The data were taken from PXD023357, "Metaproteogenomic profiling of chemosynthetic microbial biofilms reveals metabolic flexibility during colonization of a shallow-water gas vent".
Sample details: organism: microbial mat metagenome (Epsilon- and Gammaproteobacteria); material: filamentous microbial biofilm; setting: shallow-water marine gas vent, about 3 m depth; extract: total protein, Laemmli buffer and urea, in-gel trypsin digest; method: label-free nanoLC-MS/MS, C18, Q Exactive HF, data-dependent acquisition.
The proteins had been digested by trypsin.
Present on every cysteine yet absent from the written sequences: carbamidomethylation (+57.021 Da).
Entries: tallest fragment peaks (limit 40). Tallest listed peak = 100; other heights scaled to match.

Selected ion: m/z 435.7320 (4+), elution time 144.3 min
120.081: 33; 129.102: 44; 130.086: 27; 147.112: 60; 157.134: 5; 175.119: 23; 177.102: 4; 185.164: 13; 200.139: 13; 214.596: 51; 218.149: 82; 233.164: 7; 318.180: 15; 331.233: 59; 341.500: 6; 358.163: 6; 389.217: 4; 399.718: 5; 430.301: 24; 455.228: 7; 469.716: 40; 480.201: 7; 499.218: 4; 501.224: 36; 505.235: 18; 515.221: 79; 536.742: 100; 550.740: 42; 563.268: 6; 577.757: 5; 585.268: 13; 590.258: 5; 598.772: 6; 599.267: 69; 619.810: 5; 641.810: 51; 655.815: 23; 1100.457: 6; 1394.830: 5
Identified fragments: 147.11 (y1 +K); 218.15 (y2 +A); 331.23 (y3 +I); 430.30 (y4 +V); 563.27 (y10^2); 619.81 (y11^2 +L); 318.18 (b3 +IGF); 129.10 (y1-H2O); 130.09 (y1-NH3); 200.14 (y2-H2O); 389.22 (int. GFIA); 120.08 (imm. F)
Rank 1: IGFIALTDCAPLVIAK with a calcium ion in place of two protons (+37.947 Da) (unlocalised)
Confidence: 90%
Neutral mass: 1738.899 Da